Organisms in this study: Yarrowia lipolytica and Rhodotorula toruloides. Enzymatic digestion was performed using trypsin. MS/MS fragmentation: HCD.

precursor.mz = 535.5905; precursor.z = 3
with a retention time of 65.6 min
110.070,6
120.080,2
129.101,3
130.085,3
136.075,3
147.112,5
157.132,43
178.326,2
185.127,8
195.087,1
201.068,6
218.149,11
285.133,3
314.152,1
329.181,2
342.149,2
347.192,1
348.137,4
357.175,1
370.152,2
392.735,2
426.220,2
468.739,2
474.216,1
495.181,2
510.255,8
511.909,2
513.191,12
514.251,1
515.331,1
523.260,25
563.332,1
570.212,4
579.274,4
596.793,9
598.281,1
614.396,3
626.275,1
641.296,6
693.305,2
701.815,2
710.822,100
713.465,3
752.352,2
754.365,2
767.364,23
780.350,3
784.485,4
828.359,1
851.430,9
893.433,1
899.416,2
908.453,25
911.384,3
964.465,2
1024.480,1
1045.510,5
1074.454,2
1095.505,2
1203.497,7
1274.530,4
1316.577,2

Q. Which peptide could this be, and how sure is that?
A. ALC[Nethylmaleimide]FHGPLMYEAK
Conf.: confident

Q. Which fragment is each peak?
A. {"147.112": "y(1)", "218.149": "y(2)", "347.192": "y(3)", "510.255": "y(4)", "641.296": "y(5)", "851.430": "y(7)", "426.220": "y(7)++", "908.453": "y(8)", "1045.510": "y(9)", "523.260": "y(9)++", "596.793": "y(10)++", "710.822": "y(11)++", "474.216": "y(11)+++", "767.364": "y(12)++", "511.909": "y(12)+++", "185.127": "b(2)", "964.465": "b(8)", "1095.505": "b(9)", "129.101": "y(1)-H2O", "130.085": "y(1)-NH3", "329.181": "y(3)-H2O", "514.251": "y(9)-H2O++", "701.815": "y(11)-H2O++", "157.132": "a(2)", "195.087": "internal-HG", "285.133": "internal-FH", "314.152": "internal-LC[Nethylmaleimide]-CO", "342.149": "internal-LC[Nethylmaleimide]", "513.191": "internal-C[Nethylmaleimide]FH", "570.212": "internal-C[Nethylmaleimide]FHG", "626.275": "internal-LC[Nethylmaleimide]FH", "110.070": "immonium H", "120.080": "immonium F", "136.075": "immonium Y"}